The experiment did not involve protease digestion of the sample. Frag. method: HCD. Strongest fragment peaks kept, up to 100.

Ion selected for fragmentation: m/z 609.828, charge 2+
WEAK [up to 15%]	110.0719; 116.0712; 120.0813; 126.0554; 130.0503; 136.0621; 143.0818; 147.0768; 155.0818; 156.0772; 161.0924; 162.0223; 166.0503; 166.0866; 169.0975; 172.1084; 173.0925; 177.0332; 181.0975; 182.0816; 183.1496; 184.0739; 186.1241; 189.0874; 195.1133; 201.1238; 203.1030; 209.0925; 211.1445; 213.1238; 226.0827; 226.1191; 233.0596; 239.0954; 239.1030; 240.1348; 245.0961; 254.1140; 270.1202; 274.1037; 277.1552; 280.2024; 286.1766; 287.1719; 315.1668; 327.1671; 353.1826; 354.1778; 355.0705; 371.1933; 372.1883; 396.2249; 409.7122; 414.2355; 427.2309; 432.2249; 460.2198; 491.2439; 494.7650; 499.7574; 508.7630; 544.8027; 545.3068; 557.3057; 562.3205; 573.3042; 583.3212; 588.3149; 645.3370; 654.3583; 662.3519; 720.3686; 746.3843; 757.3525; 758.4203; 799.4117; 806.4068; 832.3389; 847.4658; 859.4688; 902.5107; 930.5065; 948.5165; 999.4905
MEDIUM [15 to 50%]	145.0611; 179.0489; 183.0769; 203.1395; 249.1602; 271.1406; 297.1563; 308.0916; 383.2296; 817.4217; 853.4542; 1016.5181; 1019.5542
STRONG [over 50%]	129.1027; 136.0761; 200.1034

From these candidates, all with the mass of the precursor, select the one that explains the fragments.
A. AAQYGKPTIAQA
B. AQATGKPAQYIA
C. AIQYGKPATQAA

B, namely AQATGKPAQYIA. A count of matched b and y ions gives 5 for A, 14 for B and 3 for C.

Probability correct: 99%
Fragment matches: y2 (203.1395) | y6 (662.3519) | y8 (847.4658) | y9 (948.5165) | y10 (1019.5542) | b2 (200.1034) | b3 (271.1406) | b4 (372.1883) | b6 (557.3057) | b7 (654.3583) | b9 (853.4542) | b9^2 (427.2309) | b10 (1016.5181) | b10^2 (508.7630) | y9-H2O (930.5065) | b2-NH3 (183.0769) | b3-NH3 (254.1140) | b4-H2O (354.1778) | b10-NH3 (999.4905) | b10-H2O^2 (499.7574) | a2 (172.1084) | AT-H2O internal (155.0818) | PA internal (169.0975) | AT internal (173.0925) | GK internal (186.1241) | YI-CO internal (249.1602) | YI internal (277.1552) | TGK internal (287.1719) | PAQ internal (297.1563) | PAQY internal (460.2198) | PAQYI internal (573.3042) | Y immonium (136.0761)